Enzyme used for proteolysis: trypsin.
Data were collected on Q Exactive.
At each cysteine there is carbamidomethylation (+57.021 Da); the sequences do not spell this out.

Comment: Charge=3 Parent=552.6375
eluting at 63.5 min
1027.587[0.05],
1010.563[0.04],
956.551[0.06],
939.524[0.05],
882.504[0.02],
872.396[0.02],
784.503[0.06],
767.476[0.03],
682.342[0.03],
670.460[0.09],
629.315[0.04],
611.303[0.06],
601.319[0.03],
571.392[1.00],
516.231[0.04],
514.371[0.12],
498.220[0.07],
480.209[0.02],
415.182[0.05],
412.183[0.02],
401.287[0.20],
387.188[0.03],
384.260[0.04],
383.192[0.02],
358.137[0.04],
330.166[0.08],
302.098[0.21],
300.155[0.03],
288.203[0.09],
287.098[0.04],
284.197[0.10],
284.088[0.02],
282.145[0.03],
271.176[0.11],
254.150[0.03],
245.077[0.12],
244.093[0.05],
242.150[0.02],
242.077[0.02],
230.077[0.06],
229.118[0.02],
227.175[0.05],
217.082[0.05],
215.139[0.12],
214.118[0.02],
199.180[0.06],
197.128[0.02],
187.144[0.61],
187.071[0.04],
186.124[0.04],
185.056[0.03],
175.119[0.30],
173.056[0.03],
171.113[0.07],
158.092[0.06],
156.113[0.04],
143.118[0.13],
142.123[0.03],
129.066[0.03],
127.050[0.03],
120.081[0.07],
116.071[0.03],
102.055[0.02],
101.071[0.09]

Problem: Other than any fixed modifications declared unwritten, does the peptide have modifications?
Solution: No.

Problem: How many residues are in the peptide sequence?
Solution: It contains 16 residues.

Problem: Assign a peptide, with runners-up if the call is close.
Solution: TLDEGLAGDNVGLLLR
P(correct): 99%

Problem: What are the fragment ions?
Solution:
* 101.071 = int(AG-CO)
* 102.055 = immonium E
* 129.066 = int(AG)
* 143.118 = int(GL-CO)
* 158.092 = y1-NH3
* 171.113 = int(GL)
* 173.056 = int(GD)
* 175.119 = y1
* 186.124 = int(NV-CO)
* 187.071 = int(EG)
* 187.144 = a2
* 197.128 = b2-H2O
* 199.180 = int(LL-CO)
* 214.118 = int(NV)
* 215.139 = b2
* 217.082 = int(DE-CO)
* 227.175 = int(LL)
* 229.118 = int(LD)
* 230.077 = int(DN)
* 242.150 = int(GLA)
* 244.093 = int(AGD)
* 245.077 = int(DE)
* 271.176 = y2-NH3
* 282.145 = int(EGL-H2O)
* 284.088 = int(DEG-H2O)
* 284.197 = int(GLL)
* 287.098 = int(GDN)
* 288.203 = y2
* 300.155 = int(EGL)
* 302.098 = int(DEG)
* 330.166 = b3
* 358.137 = int(AGDN)
* 384.260 = y3-NH3
* 401.287 = y3
* 415.182 = int(LDEG)
* 498.220 = b5-H2O
* 514.371 = y4
* 516.231 = b5
* 571.392 = y5
* 601.319 = a6
* 611.303 = b6-H2O
* 629.315 = b6
* 670.460 = y6
* 682.342 = b7-H2O
* 767.476 = y7-NH3
* 784.503 = y7
* 872.396 = b9
* 882.504 = y8-NH3
* 939.524 = y9-NH3
* 956.551 = y9
* 1010.563 = y10-NH3
* 1027.587 = y10

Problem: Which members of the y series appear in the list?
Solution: y1, y2, y3, y4, y5, y6, y7, y9 and y10.

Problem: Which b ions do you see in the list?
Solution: b2, b3, b5, b6 and b9.